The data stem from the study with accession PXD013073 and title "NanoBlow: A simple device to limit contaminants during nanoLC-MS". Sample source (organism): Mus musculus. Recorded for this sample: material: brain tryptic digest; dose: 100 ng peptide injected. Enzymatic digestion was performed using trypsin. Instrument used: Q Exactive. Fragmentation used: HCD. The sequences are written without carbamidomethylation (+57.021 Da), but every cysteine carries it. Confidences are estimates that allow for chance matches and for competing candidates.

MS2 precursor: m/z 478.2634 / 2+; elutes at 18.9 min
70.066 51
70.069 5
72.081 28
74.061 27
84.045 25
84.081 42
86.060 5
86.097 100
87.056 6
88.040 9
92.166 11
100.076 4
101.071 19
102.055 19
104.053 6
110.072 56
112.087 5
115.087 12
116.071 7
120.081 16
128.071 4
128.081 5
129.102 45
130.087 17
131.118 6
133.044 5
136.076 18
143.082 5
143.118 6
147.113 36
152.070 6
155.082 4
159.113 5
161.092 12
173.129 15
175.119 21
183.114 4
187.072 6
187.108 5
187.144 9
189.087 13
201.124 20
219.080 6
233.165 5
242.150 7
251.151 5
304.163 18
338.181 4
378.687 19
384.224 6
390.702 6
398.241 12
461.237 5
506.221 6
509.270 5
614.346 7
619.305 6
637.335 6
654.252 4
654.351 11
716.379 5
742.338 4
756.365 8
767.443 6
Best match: TSLQQPGPK (98%)
Mods: none
Monoisotopic mass: 954.5134 Da
Error: -1.3 ppm
Intensity explained: 49%
Backbone bonds with an ion: 4 of 8
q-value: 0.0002
Measured neutral mass: 954.512 Da
Fragment annotation:
imm. L/I 86.097
imm. P 70.066
y1-H2O+ 129.102
imm. K-NH3 84.081
y1+ 147.113
a1+ 74.061
imm. Q-NH3 84.045
imm. Q 101.071
y1-NH3+ 130.087
b2+ 189.087
y4+ 398.241
a2+ 161.092
y6+ 654.351
b6-H2O+ 637.335
y7+ 767.443
y7++ 384.224
y5-NH3+ 509.270